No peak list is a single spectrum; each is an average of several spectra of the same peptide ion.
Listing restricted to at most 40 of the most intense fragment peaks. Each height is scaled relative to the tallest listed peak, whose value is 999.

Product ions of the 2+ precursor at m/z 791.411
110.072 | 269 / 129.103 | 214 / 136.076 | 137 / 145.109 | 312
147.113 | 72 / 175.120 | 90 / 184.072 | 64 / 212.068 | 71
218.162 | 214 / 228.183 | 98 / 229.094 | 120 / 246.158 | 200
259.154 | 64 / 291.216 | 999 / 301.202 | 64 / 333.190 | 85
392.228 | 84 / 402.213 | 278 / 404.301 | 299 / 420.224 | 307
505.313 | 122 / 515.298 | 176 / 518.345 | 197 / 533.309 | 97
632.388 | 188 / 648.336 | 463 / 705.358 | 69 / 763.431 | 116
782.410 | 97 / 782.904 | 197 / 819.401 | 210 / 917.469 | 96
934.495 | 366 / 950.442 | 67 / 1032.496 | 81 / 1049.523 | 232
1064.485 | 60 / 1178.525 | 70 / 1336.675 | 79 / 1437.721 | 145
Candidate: (+144.10)-TSSIDGNMNNIK(+144.10)
Posterior probability: 0.99
PTMs: an iTRAQ 4-plex tag on the N-terminus and an iTRAQ 4-plex tag on K12
Chemical formula: C59[13C]6H112N18[15N]2O23S
Monoisotopic mass: 1580.8072 Da
Backbone bonds with an ion: 11 of 11
Annotated peaks: intact tag = 145.109 | a1 = 218.162 | internal-NN = 229.094 | b1 = 246.158 | y1 = 291.216 | b2 = 333.190 | a3 = 392.228 | b3-H2O = 402.213 | y2 = 404.301 | b3 = 420.224 | a4 = 505.313 | b4-H2O = 515.298 | y3 = 518.345 | b4 = 533.309 | y4 = 632.388 | b5 = 648.336 | b6 = 705.358 | y5 = 763.431 | precursor-H2O(2+) = 782.410 | precursor-NH3(2+) = 782.904 | b7 = 819.401 | y7-NH3 = 917.469 | y7 = 934.495 | b8 = 950.442 | y8-NH3 = 1032.496 | y8 = 1049.523 | b9 = 1064.485 | b10 = 1178.525 | y11 = 1336.675

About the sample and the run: The biological material was derived from Plasmodium falciparum. Fragmented using HCD.